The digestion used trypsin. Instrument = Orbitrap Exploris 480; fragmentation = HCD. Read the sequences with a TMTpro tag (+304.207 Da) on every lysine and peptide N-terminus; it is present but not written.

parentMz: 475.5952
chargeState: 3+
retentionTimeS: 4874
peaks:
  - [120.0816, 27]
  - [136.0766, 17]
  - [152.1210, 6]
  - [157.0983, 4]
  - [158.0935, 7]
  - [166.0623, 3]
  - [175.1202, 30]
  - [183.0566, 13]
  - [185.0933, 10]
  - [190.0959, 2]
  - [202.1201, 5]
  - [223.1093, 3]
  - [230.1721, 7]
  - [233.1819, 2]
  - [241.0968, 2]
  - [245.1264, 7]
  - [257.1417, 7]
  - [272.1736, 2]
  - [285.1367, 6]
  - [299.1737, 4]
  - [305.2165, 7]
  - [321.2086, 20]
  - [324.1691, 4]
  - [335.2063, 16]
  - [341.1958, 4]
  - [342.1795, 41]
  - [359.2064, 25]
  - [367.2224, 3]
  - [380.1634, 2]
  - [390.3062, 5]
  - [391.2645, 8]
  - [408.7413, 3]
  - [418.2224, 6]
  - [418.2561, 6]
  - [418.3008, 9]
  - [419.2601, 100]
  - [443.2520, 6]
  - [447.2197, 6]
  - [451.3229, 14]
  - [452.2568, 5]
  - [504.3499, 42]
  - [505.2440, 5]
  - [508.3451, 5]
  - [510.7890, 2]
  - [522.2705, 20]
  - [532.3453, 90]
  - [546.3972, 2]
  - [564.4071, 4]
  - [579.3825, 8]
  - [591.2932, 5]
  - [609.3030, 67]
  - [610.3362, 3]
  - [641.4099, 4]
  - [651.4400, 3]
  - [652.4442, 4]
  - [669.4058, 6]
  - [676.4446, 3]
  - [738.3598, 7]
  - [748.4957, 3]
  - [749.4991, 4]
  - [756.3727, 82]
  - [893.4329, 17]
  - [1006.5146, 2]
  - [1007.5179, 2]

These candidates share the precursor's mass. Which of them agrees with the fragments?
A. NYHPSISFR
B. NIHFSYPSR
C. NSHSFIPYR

Choice B, NIHFSYPSR.

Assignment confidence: 0.99
Identified fragments: 120.0816: Imm-F, 136.0766: Imm-Y, 157.0983: internal PS-CO, 158.0935: y1-NH3, 175.1202: y1, 185.0933: internal PS, 245.1264: y2-NH3, 257.1417: internal HF-CO, 285.1367: internal HF, 305.2165: intact tag, 335.2063: b3²⁺, 341.1958: y3-H2O, 342.1795: y3-NH3, 359.2064: y3, 391.2645: a1, 408.7413: b4²⁺, 419.2601: b1, 443.2520: b5-H2O²⁺, 447.2197: y7²⁺, 452.2568: b5²⁺, 504.3499: a2, 505.2440: y4-NH3, 522.2705: y4, 532.3453: b2, 591.2932: y5-H2O, 609.3030: y5, 641.4099: a3, 669.4058: b3, 738.3598: y6-H2O, 756.3727: y6, 893.4329: y7, 1006.5146: y8, 1007.5179: y8+i